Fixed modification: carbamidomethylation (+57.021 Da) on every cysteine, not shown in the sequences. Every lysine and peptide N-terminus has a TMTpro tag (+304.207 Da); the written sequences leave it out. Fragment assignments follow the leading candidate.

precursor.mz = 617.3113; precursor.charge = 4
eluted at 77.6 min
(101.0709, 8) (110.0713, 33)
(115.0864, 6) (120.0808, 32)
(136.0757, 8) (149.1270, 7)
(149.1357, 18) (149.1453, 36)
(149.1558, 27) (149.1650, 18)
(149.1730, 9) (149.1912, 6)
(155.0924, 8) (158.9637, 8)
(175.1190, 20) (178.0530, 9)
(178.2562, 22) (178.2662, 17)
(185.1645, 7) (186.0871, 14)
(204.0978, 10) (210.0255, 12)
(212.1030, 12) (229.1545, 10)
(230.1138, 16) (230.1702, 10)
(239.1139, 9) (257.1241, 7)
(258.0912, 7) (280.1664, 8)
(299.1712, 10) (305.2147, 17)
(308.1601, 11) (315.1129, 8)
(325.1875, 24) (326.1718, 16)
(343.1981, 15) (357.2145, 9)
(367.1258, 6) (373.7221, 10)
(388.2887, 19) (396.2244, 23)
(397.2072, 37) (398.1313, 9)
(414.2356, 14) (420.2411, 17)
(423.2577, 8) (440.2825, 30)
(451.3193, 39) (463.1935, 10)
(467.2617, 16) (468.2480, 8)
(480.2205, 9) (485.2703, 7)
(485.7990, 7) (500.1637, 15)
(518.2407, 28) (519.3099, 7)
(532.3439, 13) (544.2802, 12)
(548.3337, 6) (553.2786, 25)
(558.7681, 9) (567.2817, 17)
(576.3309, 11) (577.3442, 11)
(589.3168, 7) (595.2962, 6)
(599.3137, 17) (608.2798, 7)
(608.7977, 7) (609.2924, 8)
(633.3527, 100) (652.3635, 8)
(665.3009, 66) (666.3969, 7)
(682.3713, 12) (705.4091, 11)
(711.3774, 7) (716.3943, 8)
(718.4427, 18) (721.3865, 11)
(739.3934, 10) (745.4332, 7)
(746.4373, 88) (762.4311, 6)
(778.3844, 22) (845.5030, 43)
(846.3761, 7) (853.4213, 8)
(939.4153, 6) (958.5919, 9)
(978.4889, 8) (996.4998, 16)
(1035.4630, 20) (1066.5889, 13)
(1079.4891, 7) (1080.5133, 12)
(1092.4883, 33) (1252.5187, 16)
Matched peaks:
y1 +R	175.12
y3 +W(kyn)D	480.22
y4 +Q	608.28
y5 +G	665.30
y6 +I	778.38
y8 +PC	1035.46
y8++	518.24
y9 +G	1092.49
y10 +C	1252.52
b1 +D	420.24
b2 +V	519.31
b3 +G	576.33
b4 +G	633.35
b5 +I	746.44
b6 +V	845.50
b7 +L	958.59
y3-NH3	463.19
a3	548.33
a5	718.44
internal ANA	257.12
internal LAN	299.17
internal CGP	315.11
immonium Q	101.07
tag ion	305.21
Best candidate: DVGGIVLANACGPCIGQW(kyn)DR, probability 0.90
Modified residues: oxidation to kynurenine on W18; Chemical formula: C98[13C]7H169N29[15N]2O33S2; Calculated monoisotopic mass: 2465.2116 Da; Mass error: +1.8 ppm; Bonds covered: 15 of 19; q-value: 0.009; From protein: Aconitate hydratase, mitochondrial (Aco2, Q99KI0); Protein positions: 438-457; Neutral mass: 2465.216 Da; Order not shown by the fragments: A8-A10, P13-C14, W18-D19

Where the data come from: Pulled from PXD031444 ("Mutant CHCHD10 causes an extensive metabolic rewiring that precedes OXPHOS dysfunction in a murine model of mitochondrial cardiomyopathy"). Source species: Mus musculus. Conditions of this sample: material: heart. Protease: trypsin. The fragmentation method was HCD, and the measurements were made on Orbitrap Fusion Lumos.